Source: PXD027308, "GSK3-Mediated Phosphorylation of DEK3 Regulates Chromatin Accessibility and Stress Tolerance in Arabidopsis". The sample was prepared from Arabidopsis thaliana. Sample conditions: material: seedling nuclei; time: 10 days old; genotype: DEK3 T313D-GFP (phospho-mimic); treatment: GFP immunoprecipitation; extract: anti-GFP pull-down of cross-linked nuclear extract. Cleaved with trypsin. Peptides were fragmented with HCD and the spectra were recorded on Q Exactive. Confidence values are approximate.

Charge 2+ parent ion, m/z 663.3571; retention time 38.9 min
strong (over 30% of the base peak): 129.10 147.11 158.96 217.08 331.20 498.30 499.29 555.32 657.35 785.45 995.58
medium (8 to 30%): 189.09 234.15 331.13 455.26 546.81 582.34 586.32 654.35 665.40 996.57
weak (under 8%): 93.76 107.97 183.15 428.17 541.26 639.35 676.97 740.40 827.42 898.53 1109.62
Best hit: SENPIKASPAPSK 99%
Modifications: none
Molecular formula: C57H96N16O20
Theoretical neutral mass: 1324.6987 Da
Mass error: +0.7 ppm
Intensity explained: 85%
Precursor neutral mass: 1324.700 Da
Ion assignments: y3 at 331.20, y11(2+) at 555.32, y10 at 995.58, b2 at 217.08, y10(2+) at 498.30, y7 at 657.35, y1-H2O at 129.10, y1 at 147.11, y8 at 785.45, y5 at 499.29, y6 at 586.32, a2 at 189.09, b3 at 331.13, y2 at 234.15, precursor-H2O(2+) at 654.35, y11-NH3(2+) at 546.81, y11 at 1109.62, b7 at 740.40, b5 at 541.26, y9 at 898.53, y7-H2O at 639.35, b8 at 827.42, b4 at 428.17